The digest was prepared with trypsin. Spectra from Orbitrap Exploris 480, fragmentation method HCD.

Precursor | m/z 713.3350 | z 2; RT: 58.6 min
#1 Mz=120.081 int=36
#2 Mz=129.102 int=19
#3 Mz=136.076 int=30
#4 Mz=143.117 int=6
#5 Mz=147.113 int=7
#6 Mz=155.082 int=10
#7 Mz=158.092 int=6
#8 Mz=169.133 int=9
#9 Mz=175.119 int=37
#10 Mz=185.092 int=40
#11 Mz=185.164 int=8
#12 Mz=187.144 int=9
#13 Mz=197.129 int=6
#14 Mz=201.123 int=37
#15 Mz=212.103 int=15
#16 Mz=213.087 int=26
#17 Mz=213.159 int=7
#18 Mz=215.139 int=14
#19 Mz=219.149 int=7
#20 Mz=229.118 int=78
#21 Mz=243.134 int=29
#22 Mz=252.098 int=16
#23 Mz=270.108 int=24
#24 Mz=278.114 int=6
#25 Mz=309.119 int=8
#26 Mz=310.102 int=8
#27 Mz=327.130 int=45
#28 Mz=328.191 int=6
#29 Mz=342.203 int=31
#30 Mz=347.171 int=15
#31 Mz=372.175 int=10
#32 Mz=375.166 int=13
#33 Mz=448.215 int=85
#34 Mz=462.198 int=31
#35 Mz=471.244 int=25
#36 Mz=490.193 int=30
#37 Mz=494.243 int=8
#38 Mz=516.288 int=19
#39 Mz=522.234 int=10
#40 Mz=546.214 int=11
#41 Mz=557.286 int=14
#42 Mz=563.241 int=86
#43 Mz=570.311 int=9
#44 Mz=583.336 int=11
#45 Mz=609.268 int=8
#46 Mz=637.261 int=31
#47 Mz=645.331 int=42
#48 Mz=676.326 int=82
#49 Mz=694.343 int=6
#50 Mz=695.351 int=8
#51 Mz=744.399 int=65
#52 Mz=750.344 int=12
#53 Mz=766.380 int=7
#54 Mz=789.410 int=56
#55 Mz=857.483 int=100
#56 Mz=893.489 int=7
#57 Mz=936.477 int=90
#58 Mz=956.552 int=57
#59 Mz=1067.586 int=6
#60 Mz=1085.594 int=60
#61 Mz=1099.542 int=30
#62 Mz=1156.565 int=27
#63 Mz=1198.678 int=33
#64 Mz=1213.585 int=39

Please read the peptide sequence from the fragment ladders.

From precursor m/z 713.3350 and charge 2+, the neutral mass comes to 1424.655 Da.

The y ions, taken from the C-terminus, build up from water plus a proton (19.018):
y1 175.119: +156.101 = R
y? 448.215: +273.096 = a gap, perhaps C(+57.02) + L/I, or S + W
y? 563.241: +115.026 = a gap consistent with D
y? 676.326: +113.085 = L/I
y? 789.410: +113.084 = L/I
y? 936.477: +147.067 = F
y? 1099.542: +163.065 = Y
y? 1156.565: +57.023 = G
y? 1213.585: +57.020 = G
End of the y ladder to MH+: 212.08 = a gap, perhaps D + P

From the N-terminus, the b series, with one proton (1.007) as its origin:
b2 213.087: +212.080 = a gap, perhaps D + P
b3 270.108: +57.021 = G
b4 327.130: +57.022 = G
b5 490.193: +163.063 = Y
b6 637.261: +147.068 = F
b7 750.344: +113.083 = L/I

Result: (212.080 Da)GGYFLL(115.026 Da)(273.096 Da)R, incomplete where a mass is shown. L stands for leucine or isoleucine, which have the same mass.

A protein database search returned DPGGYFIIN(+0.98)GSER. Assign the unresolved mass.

The gap of 212.080 is DP, calculated 212.080.
The gap of 115.026 is N(+0.98), calculated 115.027.
The gap of 273.096 is GSE, calculated 273.096.
Calculated mass 1424.657 Da; observed 1424.655 Da.

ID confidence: firm
Fragment ions:
y8	936.477
y5	563.241
y4	448.215
y6	676.326
IN(+0.98) internal	229.118
y7	789.410
b4	327.130
a2	185.092
y11	1213.585
y1	175.119
IN(+0.98)-CO internal	201.123
immonium F	120.081
a5	462.198
IIN(+0.98) internal	342.203
b6	637.261
b5	490.193
y9	1099.542
immonium Y	136.076
y10	1156.565
b2	213.087
b3	270.108
b3-H2O	252.098
PGG internal	212.103
PGGY internal	375.166
b7	750.344
y5-NH3	546.214
PGGYF internal	522.234
PG internal	155.082
a6	609.268
b4-H2O	309.119
GGY internal	278.114
y1-NH3	158.092